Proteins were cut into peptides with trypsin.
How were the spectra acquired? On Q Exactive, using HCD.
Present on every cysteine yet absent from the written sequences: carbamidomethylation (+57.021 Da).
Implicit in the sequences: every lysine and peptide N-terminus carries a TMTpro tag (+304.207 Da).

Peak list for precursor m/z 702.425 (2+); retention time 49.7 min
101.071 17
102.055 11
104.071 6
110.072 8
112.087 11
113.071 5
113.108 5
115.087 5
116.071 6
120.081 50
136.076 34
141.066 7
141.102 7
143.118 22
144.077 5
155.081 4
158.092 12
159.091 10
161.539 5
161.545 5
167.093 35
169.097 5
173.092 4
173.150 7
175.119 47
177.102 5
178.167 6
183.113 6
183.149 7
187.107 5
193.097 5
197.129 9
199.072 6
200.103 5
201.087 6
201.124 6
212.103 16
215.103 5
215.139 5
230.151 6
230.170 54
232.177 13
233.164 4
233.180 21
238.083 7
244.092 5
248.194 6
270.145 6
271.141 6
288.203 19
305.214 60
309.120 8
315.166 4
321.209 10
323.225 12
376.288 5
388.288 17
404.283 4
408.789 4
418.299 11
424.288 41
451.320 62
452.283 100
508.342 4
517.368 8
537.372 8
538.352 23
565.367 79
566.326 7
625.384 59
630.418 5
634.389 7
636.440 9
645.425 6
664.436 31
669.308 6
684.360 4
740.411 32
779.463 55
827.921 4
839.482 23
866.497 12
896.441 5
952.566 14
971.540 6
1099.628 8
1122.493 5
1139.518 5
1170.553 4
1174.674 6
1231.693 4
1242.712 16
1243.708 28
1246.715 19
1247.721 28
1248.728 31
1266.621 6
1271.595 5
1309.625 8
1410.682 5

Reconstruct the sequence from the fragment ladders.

With m/z 702.425 and charge 2+, the precursor has a neutral mass of 1402.835 Da.

Take water plus a proton (19.018) as the start and read the y series from the C-terminus:
y1 451.320: +432.302 = K(+304.21)
y2 538.352: +87.032 = S
y3 625.384: +87.032 = S
y4 740.411: +115.027 = D
y5 839.482: +99.071 = V
y6 952.566: +113.084 = L/I
Remainder from the last y ion to MH+: 451.28 = F with the terminal +304.21

b fragments, read from the N-terminus, starting with one proton (1.007):
b1 452.283: +451.276 = F with the terminal +304.21
b2 565.367: +113.084 = L/I
b3 664.436: +99.069 = V
b4 779.463: +115.027 = D
b5 866.497: +87.034 = S
Difference between MH+ less water and the last b ion: 519.34 = a mass that would fit K(+304.21) + S

FLVDSSK, calculated mass 1402.832 Da, is the peptide that was matched. Note that the steps do not separate L from I.

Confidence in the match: 99%
Explained peaks: {"452.283": "b1+", "565.367": "b2+", "451.320": "y1+", "305.214": "cleaved tag", "625.384": "y3+", "779.463": "b4+", "120.081": "imm F", "424.288": "a1+", "740.411": "y4+", "664.436": "b3+", "839.482": "y5+", "538.352": "y2+", "952.566": "y6+", "866.497": "b5+", "636.440": "a3+", "537.372": "a2+", "187.107": "internal-VD-CO", "215.103": "internal-VD"}